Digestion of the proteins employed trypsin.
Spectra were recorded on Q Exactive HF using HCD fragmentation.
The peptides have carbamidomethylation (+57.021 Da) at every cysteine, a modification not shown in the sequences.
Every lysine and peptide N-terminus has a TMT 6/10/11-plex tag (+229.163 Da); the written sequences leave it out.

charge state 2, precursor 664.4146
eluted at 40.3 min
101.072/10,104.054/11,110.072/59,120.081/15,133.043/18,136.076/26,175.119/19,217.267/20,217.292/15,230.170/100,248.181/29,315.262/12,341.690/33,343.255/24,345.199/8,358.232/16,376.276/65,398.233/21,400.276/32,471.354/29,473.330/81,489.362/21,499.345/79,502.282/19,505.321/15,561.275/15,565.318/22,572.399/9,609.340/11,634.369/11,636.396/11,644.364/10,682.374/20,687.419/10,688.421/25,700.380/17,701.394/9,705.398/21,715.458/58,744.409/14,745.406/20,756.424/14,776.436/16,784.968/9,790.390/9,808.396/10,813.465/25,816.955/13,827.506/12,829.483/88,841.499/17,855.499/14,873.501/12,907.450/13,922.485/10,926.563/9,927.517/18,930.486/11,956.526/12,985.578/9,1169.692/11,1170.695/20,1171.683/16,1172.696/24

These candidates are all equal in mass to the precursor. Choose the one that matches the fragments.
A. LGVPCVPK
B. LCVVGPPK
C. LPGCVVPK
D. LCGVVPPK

Selected: A, LGVPCVPK.

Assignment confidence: 99%
Identified fragments: 133.043 Imm-C(cam); 230.170 cleaved tag; 315.262 a1; 343.255 b1; 376.276 y1; 400.276 b2; 471.354 a3; 473.330 y2; 499.345 b3; 572.399 y3; 756.424 b5; 827.506 a6; 829.483 y5; 855.499 b6; 985.578 y7